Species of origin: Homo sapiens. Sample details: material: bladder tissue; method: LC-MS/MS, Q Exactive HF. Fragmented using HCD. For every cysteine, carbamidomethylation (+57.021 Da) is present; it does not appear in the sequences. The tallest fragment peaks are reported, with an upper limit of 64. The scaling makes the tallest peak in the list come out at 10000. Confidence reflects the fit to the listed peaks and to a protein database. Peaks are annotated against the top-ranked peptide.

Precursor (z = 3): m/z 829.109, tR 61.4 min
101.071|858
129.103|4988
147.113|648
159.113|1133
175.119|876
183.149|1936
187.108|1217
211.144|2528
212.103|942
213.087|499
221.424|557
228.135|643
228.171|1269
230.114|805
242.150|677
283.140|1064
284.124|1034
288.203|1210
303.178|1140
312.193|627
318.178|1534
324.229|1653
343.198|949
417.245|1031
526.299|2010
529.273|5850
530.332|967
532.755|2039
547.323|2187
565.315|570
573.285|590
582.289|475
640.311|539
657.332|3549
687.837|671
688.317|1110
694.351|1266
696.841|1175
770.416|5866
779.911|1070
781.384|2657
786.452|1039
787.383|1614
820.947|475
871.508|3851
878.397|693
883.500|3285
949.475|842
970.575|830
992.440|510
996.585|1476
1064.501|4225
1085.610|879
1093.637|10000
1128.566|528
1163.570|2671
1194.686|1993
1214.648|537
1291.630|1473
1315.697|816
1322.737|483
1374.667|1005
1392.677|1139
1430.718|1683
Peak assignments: 175.119: y1, 303.178: y2, 529.273: y4, 657.332: y5, 770.416: y6, 883.500: y7, 996.585: y8, 1093.637: y9, 547.323: y9^2, 1194.686: y10, 1322.737: y11, 187.108: b2, 565.315: b5, 694.351: b6, 781.384: b7, 949.475: b9, 1064.501: b10, 532.755: b10^2, 1163.570: b11, 582.289: b11^2, 1291.630: b12, 1392.677: b13, 696.841: b13^2, 640.311: y5-NH3, 573.285: b11-H2O^2, 1374.667: b13-H2O, 687.837: b13-H2O^2, 159.113: a2, 183.149: internal-PL-CO, 211.144: internal-PL, 212.103: internal-QT-H2O, 228.135: internal-VQ, 230.114: internal-QT, 242.150: internal-IQ, 284.124: internal-PAD, 312.193: internal-TPL, 324.229: internal-PLI, 101.071: immonium Q
Candidates, best first:
- SVIQHESPADVQTPLIIQPEQR (confidence 0.99)
PTMs: none | Formula: C108H177N31O36 | Bond coverage: 16 of 21 | Protein: Dual E2 ubiquitin-conjugating enzyme/E3 ubiquitin-protein ligase BIRC6 (BIRC6, Q9NR09) | Position in protein: 797-818 | Organism: Homo sapiens | Observed mass: 2484.305 Da | Order taken from the database: S1-V2, I3-H5, P8-A9, P19-E20